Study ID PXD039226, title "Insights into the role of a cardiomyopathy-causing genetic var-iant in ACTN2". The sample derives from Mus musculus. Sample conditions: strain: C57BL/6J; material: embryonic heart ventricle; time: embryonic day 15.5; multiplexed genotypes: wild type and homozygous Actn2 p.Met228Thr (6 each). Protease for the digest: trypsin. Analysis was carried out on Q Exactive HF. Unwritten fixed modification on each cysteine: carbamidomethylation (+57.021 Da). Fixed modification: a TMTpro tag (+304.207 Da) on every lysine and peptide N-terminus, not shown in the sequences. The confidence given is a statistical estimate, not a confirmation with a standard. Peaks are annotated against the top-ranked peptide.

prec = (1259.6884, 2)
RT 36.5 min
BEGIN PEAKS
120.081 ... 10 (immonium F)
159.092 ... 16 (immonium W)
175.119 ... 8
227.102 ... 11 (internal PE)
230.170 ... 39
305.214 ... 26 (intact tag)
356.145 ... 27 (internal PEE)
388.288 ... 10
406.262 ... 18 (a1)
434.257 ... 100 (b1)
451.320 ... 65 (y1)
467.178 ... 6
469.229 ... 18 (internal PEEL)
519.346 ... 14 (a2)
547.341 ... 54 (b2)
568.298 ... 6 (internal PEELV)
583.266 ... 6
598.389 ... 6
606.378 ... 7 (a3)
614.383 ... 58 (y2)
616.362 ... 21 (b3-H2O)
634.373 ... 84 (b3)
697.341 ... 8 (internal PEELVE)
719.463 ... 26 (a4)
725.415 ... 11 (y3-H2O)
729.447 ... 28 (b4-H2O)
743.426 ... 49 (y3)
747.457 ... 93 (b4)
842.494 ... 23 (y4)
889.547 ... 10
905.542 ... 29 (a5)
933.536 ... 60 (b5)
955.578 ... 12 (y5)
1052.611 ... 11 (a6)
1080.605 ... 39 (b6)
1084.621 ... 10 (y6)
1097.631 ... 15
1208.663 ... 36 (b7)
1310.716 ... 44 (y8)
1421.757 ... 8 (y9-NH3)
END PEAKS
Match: EISLWFQPEELVEYK
Match confidence: secure, 99%
Not ruled out: n/a
Formula: C107[13C]14H182N20[15N]4O33
Calculated monoisotopic mass: 2517.3652 Da
Error: -1.2 ppm
Explained intensity: 91%
Bond coverage: 13 of 14
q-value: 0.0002
Protein: Nucleoside diphosphate kinase A (Nme1, P15532)
Position in protein: 129-143